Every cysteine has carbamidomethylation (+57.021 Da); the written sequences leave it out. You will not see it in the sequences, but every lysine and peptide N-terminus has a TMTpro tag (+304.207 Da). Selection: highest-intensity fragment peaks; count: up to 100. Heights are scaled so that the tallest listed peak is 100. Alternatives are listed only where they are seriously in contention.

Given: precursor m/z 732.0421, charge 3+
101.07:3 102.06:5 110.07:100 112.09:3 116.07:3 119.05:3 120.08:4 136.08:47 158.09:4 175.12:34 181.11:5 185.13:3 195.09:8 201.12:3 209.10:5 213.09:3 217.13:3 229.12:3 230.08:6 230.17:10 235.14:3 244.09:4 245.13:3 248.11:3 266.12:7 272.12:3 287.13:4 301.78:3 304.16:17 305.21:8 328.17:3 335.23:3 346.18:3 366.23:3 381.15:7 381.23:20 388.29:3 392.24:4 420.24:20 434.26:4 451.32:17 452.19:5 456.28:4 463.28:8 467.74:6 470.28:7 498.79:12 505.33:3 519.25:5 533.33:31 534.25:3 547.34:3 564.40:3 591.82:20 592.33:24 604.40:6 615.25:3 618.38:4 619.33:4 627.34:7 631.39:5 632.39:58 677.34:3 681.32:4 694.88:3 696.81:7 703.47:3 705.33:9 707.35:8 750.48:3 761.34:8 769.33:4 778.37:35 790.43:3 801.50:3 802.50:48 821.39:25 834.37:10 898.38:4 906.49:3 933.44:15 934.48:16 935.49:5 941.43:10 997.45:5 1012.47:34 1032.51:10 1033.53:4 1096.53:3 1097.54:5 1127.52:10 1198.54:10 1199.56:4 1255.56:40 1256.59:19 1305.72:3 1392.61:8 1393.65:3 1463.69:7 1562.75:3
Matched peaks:
m/z 175.12: y1
m/z 304.16: y2
m/z 534.25: y4
m/z 681.32: y5
m/z 778.37: y6
m/z 941.43: y7
m/z 1012.47: y8
m/z 1198.54: y10
m/z 1255.56: y11
m/z 1392.61: y12
m/z 696.81: y12^2+
m/z 420.24: b1
m/z 533.33: b2
m/z 632.39: b3
m/z 802.50: b5
m/z 470.28: b6^2+
m/z 498.79: b7^2+
m/z 591.82: b9^2+
m/z 627.34: b10^2+
m/z 158.09: y1-17
m/z 287.13: y2-17
m/z 761.34: y6-17
m/z 392.24: a1
m/z 505.33: a2
m/z 604.40: a3
m/z 181.11: internal AH-28
m/z 195.09: internal HG
m/z 209.10: internal AH
m/z 217.13: internal PF-28
m/z 244.09: internal GAD
m/z 245.13: internal PF
m/z 266.12: internal AHG
m/z 328.17: internal PFT-18
m/z 346.18: internal PFT
m/z 381.15: internal HGAD
m/z 102.06: immonium E
m/z 110.07: immonium H
m/z 112.09: immonium R-17
m/z 120.08: immonium F
m/z 136.08: immonium Y
m/z 305.21: tag ion
m/z 592.33: b9^2+ isotope
Call: DLVVAHGADAYPFTEER
Estimated probability: 0.99
Modified residues: only the fixed ones; Calculated monoisotopic mass: 2193.1027 Da; Error: +0.8 ppm; Bonds covered: 13 of 16; Measured neutral mass: 2193.104 Da

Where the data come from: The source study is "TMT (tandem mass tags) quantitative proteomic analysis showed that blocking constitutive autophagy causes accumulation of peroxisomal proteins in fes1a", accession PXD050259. Taxon: Arabidopsis thaliana. Sample details: material: seedlings; medium: MS solid medium. Enzyme: trypsin. Fragment spectra were generated by HCD and measured on Q Exactive HF.